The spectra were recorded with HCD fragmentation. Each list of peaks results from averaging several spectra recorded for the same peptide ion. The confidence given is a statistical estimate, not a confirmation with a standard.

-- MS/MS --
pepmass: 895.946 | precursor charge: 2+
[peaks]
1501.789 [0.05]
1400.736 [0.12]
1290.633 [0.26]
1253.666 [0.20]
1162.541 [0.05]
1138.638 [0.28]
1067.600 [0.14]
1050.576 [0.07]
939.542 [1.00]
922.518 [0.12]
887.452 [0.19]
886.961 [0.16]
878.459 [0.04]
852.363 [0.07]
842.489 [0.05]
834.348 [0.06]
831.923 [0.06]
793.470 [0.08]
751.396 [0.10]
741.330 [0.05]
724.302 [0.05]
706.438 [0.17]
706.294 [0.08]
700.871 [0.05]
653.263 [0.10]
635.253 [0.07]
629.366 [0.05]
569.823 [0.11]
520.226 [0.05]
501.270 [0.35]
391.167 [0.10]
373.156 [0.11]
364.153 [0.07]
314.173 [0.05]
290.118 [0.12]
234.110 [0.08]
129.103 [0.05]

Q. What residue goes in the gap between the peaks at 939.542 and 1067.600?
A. The match is glutamine (Q): gap 128.058, residue mass 128.059.

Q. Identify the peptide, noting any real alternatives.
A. TGMTFDAQPGRKPGISQ
Probability: 0.99

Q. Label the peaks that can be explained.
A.
234.110,y2
290.118,b3
364.153,int. TFD
373.156,b4-H2O
391.167,b4
501.270,y5
520.226,b5-H2O
569.823,y11 2+
629.366,y6
635.253,b6-H2O
653.263,b6
700.871,y13 2+
706.294,b7-H2O
724.302,b7
751.396,y14 2+
834.348,b8-H2O
842.489,y8
852.363,b8
922.518,y9-NH3
939.542,y9
1050.576,y10-NH3
1067.600,y10
1138.638,y11
1162.541,b11
1253.666,y12
1290.633,b12
1400.736,y13
1501.789,y14

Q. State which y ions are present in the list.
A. y2, y5, y6, y8, y9, y10, y11, y12, y13 and y14.

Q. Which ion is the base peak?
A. m/z 939.542 is identified as y9, representing the last 9 residues (PGRKPGISQ), charge 1+.

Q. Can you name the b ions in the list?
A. b3, b4, b6, b7, b8, b11 and b12.